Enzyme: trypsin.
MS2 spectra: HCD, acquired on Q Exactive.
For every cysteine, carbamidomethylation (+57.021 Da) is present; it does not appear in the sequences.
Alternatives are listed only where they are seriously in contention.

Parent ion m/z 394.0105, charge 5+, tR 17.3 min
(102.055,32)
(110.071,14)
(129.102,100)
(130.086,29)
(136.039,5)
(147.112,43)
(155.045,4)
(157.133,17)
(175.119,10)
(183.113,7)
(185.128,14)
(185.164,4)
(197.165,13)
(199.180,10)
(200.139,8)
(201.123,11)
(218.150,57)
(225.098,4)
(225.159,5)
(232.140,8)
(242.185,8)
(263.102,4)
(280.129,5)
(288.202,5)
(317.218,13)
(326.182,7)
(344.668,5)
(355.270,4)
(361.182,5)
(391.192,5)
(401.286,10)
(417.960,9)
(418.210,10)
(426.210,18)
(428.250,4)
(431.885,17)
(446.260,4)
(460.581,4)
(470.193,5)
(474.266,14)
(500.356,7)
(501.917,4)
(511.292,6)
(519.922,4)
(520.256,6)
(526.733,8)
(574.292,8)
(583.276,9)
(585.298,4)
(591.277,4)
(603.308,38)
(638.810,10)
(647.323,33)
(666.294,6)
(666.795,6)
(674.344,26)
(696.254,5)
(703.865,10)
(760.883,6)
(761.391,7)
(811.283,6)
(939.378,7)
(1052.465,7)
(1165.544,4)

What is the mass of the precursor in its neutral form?
Taking the proton mass 1.00728 off the m/z and then multiplying by 5 gives 1965.016 Da.

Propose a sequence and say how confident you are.
KIIKDGEQHEDLNEVAK
Conf.: 99%

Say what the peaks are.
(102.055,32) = immonium E
(110.071,14) = immonium H
(129.102,100) = y1-H2O
(130.086,29) = y1-NH3
(136.039,5) = n/a
(147.112,43) = y1
(155.045,4) = n/a
(157.133,17) = n/a
(175.119,10) = n/a
(183.113,7) = n/a
(185.128,14) = n/a
(185.164,4) = n/a
(197.165,13) = n/a
(199.180,10) = n/a
(200.139,8) = y2-H2O
(201.123,11) = y2-NH3
(218.150,57) = y2
(225.098,4) = n/a
(225.159,5) = b2-NH3
(232.140,8) = n/a
(242.185,8) = b2
(263.102,4) = n/a
(280.129,5) = n/a
(288.202,5) = n/a
(317.218,13) = y3
(326.182,7) = n/a
(344.668,5) = n/a
(355.270,4) = b3
(361.182,5) = n/a
(391.192,5) = n/a
(401.286,10) = n/a
(417.960,9) = n/a
(418.210,10) = n/a
(426.210,18) = n/a
(428.250,4) = y4-H2O
(431.885,17) = b11+++
(446.260,4) = y4
(460.581,4) = n/a
(470.193,5) = n/a
(474.266,14) = n/a
(500.356,7) = n/a
(501.917,4) = n/a
(511.292,6) = n/a
(519.922,4) = n/a
(520.256,6) = n/a
(526.733,8) = n/a
(574.292,8) = n/a
(583.276,9) = y10-NH3++
(585.298,4) = n/a
(591.277,4) = n/a
(603.308,38) = n/a
(638.810,10) = b11-NH3++
(647.323,33) = b11++
(666.294,6) = n/a
(666.795,6) = n/a
(674.344,26) = n/a
(696.254,5) = n/a
(703.865,10) = b12++
(760.883,6) = b13++
(761.391,7) = b13++ isotope
(811.283,6) = n/a
(939.378,7) = n/a
(1052.465,7) = n/a
(1165.544,4) = y10-NH3

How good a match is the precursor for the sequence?
Computed m/z 394.0106, giving -0.3 ppm error.

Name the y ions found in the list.
y1, y2, y3 and y4.

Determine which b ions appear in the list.
b2, b3, b11, b12 and b13.

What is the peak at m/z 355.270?
The m/z 355.270 peak is b3, meaning the first 3 residues (KII), charge 1+.